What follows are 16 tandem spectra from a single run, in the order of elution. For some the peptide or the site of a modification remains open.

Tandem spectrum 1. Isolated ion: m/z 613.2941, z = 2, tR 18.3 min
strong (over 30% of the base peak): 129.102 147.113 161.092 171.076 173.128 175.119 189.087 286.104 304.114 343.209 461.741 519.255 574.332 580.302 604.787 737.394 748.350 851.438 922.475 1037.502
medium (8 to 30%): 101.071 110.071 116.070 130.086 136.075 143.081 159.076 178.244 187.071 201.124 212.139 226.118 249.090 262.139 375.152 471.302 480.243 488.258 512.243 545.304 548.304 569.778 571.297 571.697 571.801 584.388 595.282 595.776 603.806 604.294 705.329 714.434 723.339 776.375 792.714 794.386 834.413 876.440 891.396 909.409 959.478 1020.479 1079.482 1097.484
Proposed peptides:
#1 STDANYGRVDK (high, 99%)
Calculated mass: 1224.5735 Da | Observed mass: 1224.574 Da
Fragment annotation: y1-H2O at 129.102 | y1-NH3 at 130.086 | imm. Y at 136.075 | y1 at 147.113 | internal DA-CO at 159.076 | a2 at 161.092 | b2-H2O at 171.076 | internal DA at 187.071 | b2 at 189.087 | y2 at 262.139 | b3-H2O at 286.104 | b3 at 304.114 | b4 at 375.152 | y8++ at 461.741 | y9++ at 519.255 | y10++ at 569.778 | y5 at 574.332 | parent-H2O++ at 604.294 | parent-NH3++ at 604.787 | y6 at 737.394 | y7-NH3 at 834.413 | y7 at 851.438 | y8 at 922.475 | y9-NH3 at 1020.479 | y9 at 1037.502 | b10 at 1079.482

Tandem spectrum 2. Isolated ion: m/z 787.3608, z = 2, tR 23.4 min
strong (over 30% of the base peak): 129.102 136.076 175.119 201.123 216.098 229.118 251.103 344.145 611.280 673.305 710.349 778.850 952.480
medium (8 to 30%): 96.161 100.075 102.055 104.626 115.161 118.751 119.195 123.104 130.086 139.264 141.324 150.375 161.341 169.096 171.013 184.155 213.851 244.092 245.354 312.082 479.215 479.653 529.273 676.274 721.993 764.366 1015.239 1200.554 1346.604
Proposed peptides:
#1 VEDYDNKVGYSER (high, 99%)
Calculated mass: 1572.7056 Da | Observed mass: 1572.707 Da
Fragment annotation: imm. E at 102.055 | imm. Y at 136.076 | y1 at 175.119 | a2 at 201.123 | b2 at 229.118 | internal YS at 251.103 | b3 at 344.145 | y5 at 611.280 | y11++ at 673.305 | y6 at 710.349 | parent-NH3++ at 778.850 | y8 at 952.480

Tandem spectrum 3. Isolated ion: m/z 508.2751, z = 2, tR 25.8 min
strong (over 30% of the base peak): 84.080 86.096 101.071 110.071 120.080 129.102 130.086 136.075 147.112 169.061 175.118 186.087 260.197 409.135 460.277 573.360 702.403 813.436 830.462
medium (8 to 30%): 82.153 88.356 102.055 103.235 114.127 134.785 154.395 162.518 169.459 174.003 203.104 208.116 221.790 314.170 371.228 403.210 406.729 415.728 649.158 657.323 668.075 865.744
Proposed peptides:
#1 ANQELAEIK (high, 99%)
Calculated mass: 1014.5346 Da | Observed mass: 1014.536 Da
Fragment annotation: imm. K-NH3 at 84.080 | imm. L/I at 86.096 | imm. Q at 101.071 | imm. E at 102.055 | y1-H2O at 129.102 | y1-NH3 at 130.086 | y1 at 147.112 | b2-NH3 at 169.061 | b2 at 186.087 | y2 at 260.197 | internal ELA at 314.170 | y3-H2O at 371.228 | y7-H2O++ at 406.729 | y4 at 460.277 | y5 at 573.360 | y6 at 702.403 | y7-NH3 at 813.436 | y7 at 830.462

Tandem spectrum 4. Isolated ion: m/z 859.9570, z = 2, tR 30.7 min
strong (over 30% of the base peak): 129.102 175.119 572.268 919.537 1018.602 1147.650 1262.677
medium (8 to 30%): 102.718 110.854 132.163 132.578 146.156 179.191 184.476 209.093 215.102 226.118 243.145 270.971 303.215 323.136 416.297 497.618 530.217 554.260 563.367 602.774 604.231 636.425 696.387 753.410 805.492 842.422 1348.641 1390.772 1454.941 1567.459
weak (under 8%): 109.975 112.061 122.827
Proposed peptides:
#1 VDNKDEVNELFIKR (high, 99%)
Calculated mass: 1717.8999 Da | Observed mass: 1717.899 Da
Fragment annotation: y1 at 175.119 | b2 at 215.102 | internal NK at 243.145 | y2 at 303.215 | y3 at 416.297 | b5-H2O at 554.260 | y4 at 563.367 | b5 at 572.268 | y6 at 805.492 | y7 at 919.537 | y8 at 1018.602 | y9 at 1147.650 | y10 at 1262.677 | y11 at 1390.772

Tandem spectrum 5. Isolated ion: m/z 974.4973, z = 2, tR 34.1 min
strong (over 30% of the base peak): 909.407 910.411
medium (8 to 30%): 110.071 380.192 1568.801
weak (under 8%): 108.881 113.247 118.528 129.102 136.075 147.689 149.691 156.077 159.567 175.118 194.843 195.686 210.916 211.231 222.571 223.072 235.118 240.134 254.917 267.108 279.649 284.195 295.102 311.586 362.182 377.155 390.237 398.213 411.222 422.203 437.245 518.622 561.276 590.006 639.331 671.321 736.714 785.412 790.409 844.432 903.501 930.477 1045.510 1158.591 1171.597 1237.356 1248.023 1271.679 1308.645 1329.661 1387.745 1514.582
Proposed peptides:
#1 LEHPAELIDQIQYHNK (high, 99%)
Calculated mass: 1946.9850 Da | Observed mass: 1946.980 Da
Fragment annotation: imm. H at 110.071 | y1-H2O at 129.102 | imm. Y at 136.075 | b3-H2O at 362.182 | b3 at 380.192 | y3 at 398.213 | internal PAEL at 411.222 | y4 at 561.276 | internal PAELID at 639.331 | b7 at 790.409 | b14++ at 844.432 | b8 at 903.501 | y7 at 930.477 | y8 at 1045.510 | y9 at 1158.591 | y10 at 1271.679 | b12 at 1387.745 | y13 at 1568.801

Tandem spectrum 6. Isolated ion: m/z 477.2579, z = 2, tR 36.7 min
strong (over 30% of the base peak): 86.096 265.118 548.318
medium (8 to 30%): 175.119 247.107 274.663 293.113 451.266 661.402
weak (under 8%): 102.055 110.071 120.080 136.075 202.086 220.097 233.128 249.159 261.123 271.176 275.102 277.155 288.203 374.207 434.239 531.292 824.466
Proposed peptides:
#1 EYIPYIR (high, 99%)
Calculated mass: 952.5018 Da | Observed mass: 952.501 Da
Fragment annotation: imm. L/I at 86.096 | a1 at 102.055 | imm. Y at 136.075 | y1 at 175.119 | internal PY-CO at 233.128 | internal YI-CO at 249.159 | internal PY at 261.123 | a2 at 265.118 | y2-NH3 at 271.176 | y4++ at 274.663 | b2-H2O at 275.102 | internal YI at 277.155 | y2 at 288.203 | b2 at 293.113 | internal YIP at 374.207 | y3-NH3 at 434.239 | y3 at 451.266 | y4-NH3 at 531.292 | y4 at 548.318 | y5 at 661.402 | y6 at 824.466

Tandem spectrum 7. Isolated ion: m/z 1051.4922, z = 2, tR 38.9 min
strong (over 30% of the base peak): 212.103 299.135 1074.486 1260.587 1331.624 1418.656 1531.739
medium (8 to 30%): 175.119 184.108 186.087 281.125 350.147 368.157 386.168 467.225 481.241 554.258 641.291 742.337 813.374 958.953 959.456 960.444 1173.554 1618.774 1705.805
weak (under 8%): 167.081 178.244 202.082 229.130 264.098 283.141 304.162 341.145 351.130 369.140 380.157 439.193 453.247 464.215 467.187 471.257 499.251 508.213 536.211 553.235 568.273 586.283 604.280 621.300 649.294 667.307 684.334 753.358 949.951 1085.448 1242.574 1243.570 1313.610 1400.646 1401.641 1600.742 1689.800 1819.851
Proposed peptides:
#1 ANPNSSLSASVNFATSSYER (high, 99%)
Calculated mass: 2100.9712 Da | Observed mass: 2100.970 Da
Fragment annotation: y1 at 175.119 | internal NP-CO at 184.108 | b2 at 186.087 | internal NS at 202.082 | internal NP at 212.103 | internal PNS-H2O at 281.125 | b3 at 283.141 | internal PNS at 299.135 | y2 at 304.162 | b4-NH3 at 380.157 | internal PNSS at 386.168 | b5-NH3 at 467.187 | y3 at 467.225 | internal PNSSL at 499.251 | b6-H2O at 553.235 | y4 at 554.258 | internal PNSSLS at 586.283 | y5 at 641.291 | b7-NH3 at 667.307 | b7 at 684.334 | y6 at 742.337 | b8-H2O at 753.358 | y7 at 813.374 | y18-H2O++ at 949.951 | y18++ at 958.953 | y18++ M+1 at 959.456 | y8 at 960.444 | y9 at 1074.486 | y10 at 1173.554 | y11-H2O at 1242.574 | y11-NH3 at 1243.570 | y11 at 1260.587 | y12-H2O at 1313.610 | y12 at 1331.624 | y13-H2O at 1400.646 | y13-NH3 at 1401.641 | y13 at 1418.656 | y14 at 1531.739 | y15 at 1618.774 | y16 at 1705.805 | y17 at 1819.851

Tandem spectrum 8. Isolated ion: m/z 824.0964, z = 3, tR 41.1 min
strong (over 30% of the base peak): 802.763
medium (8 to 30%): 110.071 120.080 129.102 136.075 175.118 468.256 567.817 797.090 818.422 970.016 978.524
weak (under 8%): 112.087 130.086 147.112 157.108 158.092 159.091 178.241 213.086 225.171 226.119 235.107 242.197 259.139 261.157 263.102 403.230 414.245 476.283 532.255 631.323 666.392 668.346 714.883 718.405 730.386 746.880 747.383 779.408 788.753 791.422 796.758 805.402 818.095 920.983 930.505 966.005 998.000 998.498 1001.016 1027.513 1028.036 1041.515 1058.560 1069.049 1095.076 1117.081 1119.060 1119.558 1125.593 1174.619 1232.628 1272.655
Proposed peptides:
#1 RLM[Oxidation]DVVISQYDRPYIESLTR (high, 99%)
Calculated mass: 2469.2686 Da | Observed mass: 2469.267 Da
Fragment annotation: imm. R-NH3 at 112.087 | imm. Y at 136.075 | y1-H2O at 157.108 | y1-NH3 at 158.092 | y1 at 175.118 | a2 at 242.197 | y2-NH3 at 259.139 | b4-CH4SO at 468.256 | y4 at 476.283 | b4 at 532.255 | y9++ at 567.817 | b5 at 631.323 | b6-CH4SO at 666.392 | y6 at 718.405 | b6 at 730.386 | b12++ at 746.880 | b12++ M+1 at 747.383 | parent-CH4SO+++ at 802.763 | y13-H2O++ at 805.402 | parent-H2O+++ at 818.095 | parent-NH3+++ at 818.422 | b8 at 930.505 | y16++ at 970.016 | y8 at 978.524 | b16++ at 998.000 | b16++ M+1 at 998.498 | b17++ at 1041.515 | b9 at 1058.560 | y10-NH3 at 1232.628 | b11-CH4SO at 1272.655

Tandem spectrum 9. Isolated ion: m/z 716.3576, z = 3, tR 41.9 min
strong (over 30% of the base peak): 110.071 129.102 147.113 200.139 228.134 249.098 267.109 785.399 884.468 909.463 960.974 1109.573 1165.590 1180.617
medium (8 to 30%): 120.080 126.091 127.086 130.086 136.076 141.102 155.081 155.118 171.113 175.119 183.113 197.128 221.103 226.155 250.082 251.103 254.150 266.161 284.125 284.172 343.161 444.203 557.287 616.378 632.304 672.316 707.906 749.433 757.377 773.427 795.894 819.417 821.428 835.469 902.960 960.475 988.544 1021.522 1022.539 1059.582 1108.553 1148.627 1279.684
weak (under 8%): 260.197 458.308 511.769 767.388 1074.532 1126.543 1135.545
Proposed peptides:
#1 NIDYKEYLSHVIDLC[Carbamidomethyl]HK (high, 99%)
Calculated mass: 2146.0517 Da | Observed mass: 2146.051 Da
Fragment annotation: imm. H at 110.071 | y1-H2O at 129.102 | y1-NH3 at 130.086 | imm. Y at 136.076 | y1 at 147.113 | a2 at 200.139 | b2 at 228.134 | y2-H2O at 266.161 | y2 at 284.172 | b3 at 343.161 | y3 at 444.203 | y4 at 557.287 | b10++ at 632.304 | y5 at 672.316 | y12++ at 757.377 | y6-H2O at 767.388 | y6 at 785.399 | b13++ at 795.894 | y13++ at 821.428 | y7 at 884.468 | y14++ at 902.960 | y15++ at 960.475 | y15++ M+1 at 960.974 | y8 at 1021.522 | y9 at 1108.553 | b9 at 1126.543

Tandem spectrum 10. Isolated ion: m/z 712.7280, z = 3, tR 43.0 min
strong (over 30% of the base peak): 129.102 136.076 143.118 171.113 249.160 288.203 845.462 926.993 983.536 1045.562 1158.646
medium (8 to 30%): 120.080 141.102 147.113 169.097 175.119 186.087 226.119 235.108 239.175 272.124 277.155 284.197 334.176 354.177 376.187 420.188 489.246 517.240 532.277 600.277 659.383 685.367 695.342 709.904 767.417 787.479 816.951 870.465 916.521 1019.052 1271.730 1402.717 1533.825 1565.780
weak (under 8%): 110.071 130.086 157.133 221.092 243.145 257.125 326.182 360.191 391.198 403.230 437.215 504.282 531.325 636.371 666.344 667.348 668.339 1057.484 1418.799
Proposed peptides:
#1 VALYGVDFLIEEKQKDLR (high, 99%)
Calculated mass: 2135.1627 Da | Observed mass: 2135.162 Da
Fragment annotation: imm. F at 120.080 | imm. Y at 136.076 | a2 at 143.118 | b2 at 171.113 | y1 at 175.119 | internal YG at 221.092 | internal LY-CO at 249.160 | internal GVD at 272.124 | internal LY at 277.155 | b3 at 284.197 | y2 at 288.203 | internal LYG at 334.176 | internal DFL at 376.187 | y3 at 403.230 | b5 at 504.282 | y4 at 531.325 | y10++ at 636.371 | y5 at 659.383 | y11++ at 709.904 | y12++ at 767.417 | y6 at 787.479 | y13++ at 816.951 | y14++ at 845.462 | y7 at 916.521 | y15++ at 926.993 | y16++ at 983.536 | y17++ at 1019.052 | y8 at 1045.562 | y9 at 1158.646 | y10 at 1271.730 | y11 at 1418.799 | y12 at 1533.825

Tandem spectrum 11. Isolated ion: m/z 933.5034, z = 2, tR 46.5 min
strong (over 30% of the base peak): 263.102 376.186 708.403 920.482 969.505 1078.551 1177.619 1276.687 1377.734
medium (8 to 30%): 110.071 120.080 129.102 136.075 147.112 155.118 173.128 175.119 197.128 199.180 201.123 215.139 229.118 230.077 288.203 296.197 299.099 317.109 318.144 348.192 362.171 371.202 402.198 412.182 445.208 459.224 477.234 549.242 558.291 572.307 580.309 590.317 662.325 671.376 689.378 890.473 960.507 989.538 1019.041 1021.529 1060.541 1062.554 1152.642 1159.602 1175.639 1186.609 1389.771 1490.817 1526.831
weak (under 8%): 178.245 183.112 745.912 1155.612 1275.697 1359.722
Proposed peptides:
#1 FDIITVVGTPDKYEIR (high, 99%)
Calculated mass: 1864.9935 Da | Observed mass: 1864.992 Da
Fragment annotation: imm. F at 120.080 | imm. Y at 136.075 | internal TV-CO at 173.128 | y1 at 175.119 | internal TV-H2O at 183.112 | internal IT-H2O at 197.128 | internal TV at 201.123 | internal IT at 215.139 | internal DI at 229.118 | b2 at 263.102 | y2 at 288.203 | a3 at 348.192 | b3 at 376.186 | b5-H2O at 572.307 | y4 at 580.309 | b5 at 590.317 | b6-H2O at 671.376 | y5 at 708.403 | y13++ at 745.912 | y7 at 920.482 | y8 at 1021.529 | y9-H2O at 1060.541 | y9 at 1078.551 | y10-H2O at 1159.602 | y10 at 1177.619 | y11 at 1276.687 | y12-H2O at 1359.722 | y12 at 1377.734 | y13 at 1490.817

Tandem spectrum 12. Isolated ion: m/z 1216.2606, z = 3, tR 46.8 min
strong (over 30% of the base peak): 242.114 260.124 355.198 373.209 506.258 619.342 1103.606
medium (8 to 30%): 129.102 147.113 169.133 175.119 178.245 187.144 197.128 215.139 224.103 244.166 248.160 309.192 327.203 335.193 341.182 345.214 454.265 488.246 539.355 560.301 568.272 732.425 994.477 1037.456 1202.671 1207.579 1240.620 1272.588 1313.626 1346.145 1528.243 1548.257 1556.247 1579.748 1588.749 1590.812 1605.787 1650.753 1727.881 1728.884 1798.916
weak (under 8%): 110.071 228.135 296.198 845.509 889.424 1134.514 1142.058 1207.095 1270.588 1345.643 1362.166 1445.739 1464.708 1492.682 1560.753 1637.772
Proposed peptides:
#1 GTTIVGSNNLFMESM[Oxidation]HIAHDC[Carbamidomethyl]IVGSNIIIGNSTK (medium, 75%)
#2 GTTIVGSNNLFM[Oxidation]ESMHIAHDC[Carbamidomethyl]IVGSNIIIGNSTK (very low, 15%)
These differ only in where the modification sits.
Observed mass: 3645.760 Da
Fragment annotation for the leading candidate: imm. H at 110.071 | y1-H2O at 129.102 | y1 at 147.113 | internal TI-CO at 187.144 | internal TI-H2O at 197.128 | internal TI at 215.139 | internal NL at 228.135 | b3-H2O at 242.114 | y2 at 248.160 | b3 at 260.124 | y3 at 335.193 | a4 at 345.214 | b4-H2O at 355.198 | b4 at 373.209 | b5-H2O at 454.265 | y5-H2O at 488.246 | y5 at 506.258 | y6 at 619.342 | y7 at 732.425 | y8 at 845.509 | y11 at 1103.606 | y21++ at 1142.058 | y12 at 1202.671 | b23++ at 1272.588 | y24++ at 1345.643 | y24++ M+1 at 1346.145 | y29-NH3++ at 1579.748 | y15 at 1590.812 | y16 at 1727.881 | y16 M+1 at 1728.884 | y17 at 1798.916

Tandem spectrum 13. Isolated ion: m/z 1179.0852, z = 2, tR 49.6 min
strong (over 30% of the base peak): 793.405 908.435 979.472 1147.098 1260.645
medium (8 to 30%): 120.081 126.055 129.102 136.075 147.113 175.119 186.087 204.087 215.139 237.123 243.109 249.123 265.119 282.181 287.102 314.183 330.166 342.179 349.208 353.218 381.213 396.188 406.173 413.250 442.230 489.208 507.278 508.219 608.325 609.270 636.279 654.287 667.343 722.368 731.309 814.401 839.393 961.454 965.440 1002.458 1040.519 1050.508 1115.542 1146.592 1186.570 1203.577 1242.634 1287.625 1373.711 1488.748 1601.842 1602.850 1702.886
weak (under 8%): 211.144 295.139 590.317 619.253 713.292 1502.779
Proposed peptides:
#1 GGAVGVDLSNSLTALYGDNTAYAK (fairly high, 90%)
Calculated mass: 2356.1547 Da | Observed mass: 2356.156 Da
Fragment annotation: y1-H2O at 129.102 | imm. Y at 136.075 | y1 at 147.113 | b3 at 186.087 | a5 at 314.183 | b5 at 342.179 | y3 at 381.213 | y6 at 667.343 | y8 at 839.393 | y9 at 1002.458 | y10 at 1115.542 | y11 at 1186.570 | b14 at 1242.634 | y12 at 1287.625
Probable second peptide in the scan: TYGGQFTIDLPLAADANTGTTTK [z=2] - b2 at 265.119 | y3 at 349.208 | y5 at 507.278 | y6 at 608.325 | b6 at 654.287 | y7 at 722.368 | y8 at 793.405 | y9 at 908.435 | y10 at 979.472 | y11 at 1050.508 | y13 at 1260.645 | y16 at 1601.842 | y17 at 1702.886

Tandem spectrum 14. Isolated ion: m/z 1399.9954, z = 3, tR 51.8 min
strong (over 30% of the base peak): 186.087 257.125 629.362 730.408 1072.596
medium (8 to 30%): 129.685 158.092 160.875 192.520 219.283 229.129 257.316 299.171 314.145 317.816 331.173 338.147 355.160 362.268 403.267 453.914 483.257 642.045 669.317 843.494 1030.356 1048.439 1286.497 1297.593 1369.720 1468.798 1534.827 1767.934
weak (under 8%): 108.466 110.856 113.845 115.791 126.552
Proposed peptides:
#1 NAAGQPTGEGQVFM[Oxidation]NYDNTNELGQIVDM[Oxidation]VTQLTPEQKK (low, 60%)
#2 anything else (low, 40%)
Observed mass: 4196.964 Da
Fragment annotation: a2 at 158.092 | b2 at 186.087 | a3 at 229.129 | b3 at 257.125 | internal LGQ at 299.171 | b4 at 314.145 | internal PEQ at 355.160 | y3 at 403.267 | internal PEQK at 483.257 | y5 at 629.362 | y6 at 730.408 | y7 at 843.494 | y9 at 1072.596 | y13-CH4SO at 1468.798

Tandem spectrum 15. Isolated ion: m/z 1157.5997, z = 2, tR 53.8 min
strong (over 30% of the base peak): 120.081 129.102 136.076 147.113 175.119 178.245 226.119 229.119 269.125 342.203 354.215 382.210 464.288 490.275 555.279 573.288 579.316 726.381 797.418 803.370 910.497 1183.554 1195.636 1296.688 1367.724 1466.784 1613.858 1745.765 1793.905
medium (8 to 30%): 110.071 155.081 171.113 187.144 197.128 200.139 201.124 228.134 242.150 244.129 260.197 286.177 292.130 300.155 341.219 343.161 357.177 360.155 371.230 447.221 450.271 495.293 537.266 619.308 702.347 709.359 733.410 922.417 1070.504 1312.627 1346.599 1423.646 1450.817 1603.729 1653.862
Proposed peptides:
#1 ESDKLQFVATGEVIAFDGFLK (high, 99%)
Calculated mass: 2313.1893 Da | Observed mass: 2313.185 Da
Fragment annotation: imm. F at 120.081 | y1-H2O at 129.102 | y1 at 147.113 | y2 at 260.197 | internal EVI at 342.203 | internal IAFD at 447.221 | y4 at 464.288 | b5-H2O at 555.279 | b5 at 573.288 | y5 at 579.316 | y6-NH3 at 709.359 | y6 at 726.381 | y7 at 797.418 | y8 at 910.497 | y11 at 1195.636 | y12 at 1296.688 | y13 at 1367.724 | y14 at 1466.784 | y15 at 1613.858

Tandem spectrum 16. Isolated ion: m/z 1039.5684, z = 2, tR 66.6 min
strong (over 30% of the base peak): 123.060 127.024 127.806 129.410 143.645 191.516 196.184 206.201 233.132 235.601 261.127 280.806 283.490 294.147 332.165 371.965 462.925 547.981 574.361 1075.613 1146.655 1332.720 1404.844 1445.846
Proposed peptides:
#1 M[Oxidation]LASDVLSVAVMASIVNTLK (fairly high, 90%)
Calculated mass: 2077.1163 Da | Observed mass: 2077.122 Da
Fragment annotation: a2 at 233.132 | b2 at 261.127 | b3 at 332.165 | y5 at 574.361 | y10 at 1075.613 | y11 at 1146.655 | y14 at 1445.846

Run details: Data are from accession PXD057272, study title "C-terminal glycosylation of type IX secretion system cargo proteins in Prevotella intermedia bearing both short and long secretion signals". Derived from Prevotella intermedia ATCC 25611 = DSM 20706. Recorded for this sample: strain: ATCC 25611; medium: brain-heart infusion and tryptic soy broth with hemin, vitamin K and cysteine; time: 24 h growth. Digest: trypsin. The peptides were measured on Orbitrap Fusion Lumos.